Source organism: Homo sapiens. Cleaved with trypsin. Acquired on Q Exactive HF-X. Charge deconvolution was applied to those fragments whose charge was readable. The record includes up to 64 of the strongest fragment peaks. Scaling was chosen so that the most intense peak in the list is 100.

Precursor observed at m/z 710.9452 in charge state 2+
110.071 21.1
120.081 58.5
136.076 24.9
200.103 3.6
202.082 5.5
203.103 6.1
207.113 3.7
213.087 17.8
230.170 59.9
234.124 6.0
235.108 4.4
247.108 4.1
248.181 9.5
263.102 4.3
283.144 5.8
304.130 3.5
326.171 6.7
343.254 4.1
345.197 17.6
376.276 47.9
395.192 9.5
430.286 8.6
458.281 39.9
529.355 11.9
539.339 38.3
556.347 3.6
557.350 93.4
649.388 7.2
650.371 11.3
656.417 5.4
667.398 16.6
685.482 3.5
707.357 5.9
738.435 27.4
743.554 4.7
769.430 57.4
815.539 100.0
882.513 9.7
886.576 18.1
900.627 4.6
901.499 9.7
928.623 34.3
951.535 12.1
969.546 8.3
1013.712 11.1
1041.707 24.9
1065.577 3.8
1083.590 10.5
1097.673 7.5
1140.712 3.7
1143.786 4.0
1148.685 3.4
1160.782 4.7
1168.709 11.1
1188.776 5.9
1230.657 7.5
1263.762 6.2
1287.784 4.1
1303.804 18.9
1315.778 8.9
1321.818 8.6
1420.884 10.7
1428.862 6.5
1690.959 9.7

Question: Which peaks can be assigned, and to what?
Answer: 343.254 is b(1), 815.539 is b(3), 928.623 is b(4), 1041.707 is b(5), 1188.776 is b(6), 1303.804 is b(7), 900.627 is a(4), 1013.712 is a(5), 1160.782 is a(6), 1420.884 is p, 120.081 is Imm-F, 230.170 is tag ion

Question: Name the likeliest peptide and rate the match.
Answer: [TMT6plex]-LK[TMT6plex]DIIFDV (95%)

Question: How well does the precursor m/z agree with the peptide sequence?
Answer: Calculation gives m/z 710.9444, hence an error of +1.1 ppm.

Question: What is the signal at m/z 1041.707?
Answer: The peak at m/z 1041.707 is assigned to b(5), which represents the first 5 residues (LKDII), charge 1+.

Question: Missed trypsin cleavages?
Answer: 1, namely after K2.